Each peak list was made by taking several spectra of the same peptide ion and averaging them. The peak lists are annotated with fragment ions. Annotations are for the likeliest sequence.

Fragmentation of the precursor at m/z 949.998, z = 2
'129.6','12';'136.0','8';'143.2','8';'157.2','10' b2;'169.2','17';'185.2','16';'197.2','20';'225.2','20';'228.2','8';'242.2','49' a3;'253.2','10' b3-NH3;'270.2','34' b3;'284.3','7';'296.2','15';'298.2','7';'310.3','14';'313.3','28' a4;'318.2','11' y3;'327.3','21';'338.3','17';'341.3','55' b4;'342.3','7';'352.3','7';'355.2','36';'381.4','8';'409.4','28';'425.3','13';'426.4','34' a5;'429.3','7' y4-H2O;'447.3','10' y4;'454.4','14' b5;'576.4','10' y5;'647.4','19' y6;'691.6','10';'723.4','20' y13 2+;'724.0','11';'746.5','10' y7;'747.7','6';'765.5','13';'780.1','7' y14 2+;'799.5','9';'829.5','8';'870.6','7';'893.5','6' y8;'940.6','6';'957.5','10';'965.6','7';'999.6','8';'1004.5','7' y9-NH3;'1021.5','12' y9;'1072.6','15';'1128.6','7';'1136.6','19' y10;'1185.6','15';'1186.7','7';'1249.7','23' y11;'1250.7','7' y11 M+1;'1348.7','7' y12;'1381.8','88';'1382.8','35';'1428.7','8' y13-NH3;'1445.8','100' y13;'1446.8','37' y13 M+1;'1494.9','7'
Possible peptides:
#1 VGLALPVLDQM[Oxidation]VAEEGNK [0.99]
Molecular formula: C82H139N21O28S; Monoisotopic mass: 1897.9819 Da; Explained intensity: 50%

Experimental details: The sample originates from Zea mays. Ion dissociation was performed by HCD. The fragment scans are low resolution (about ±0.5 m/z).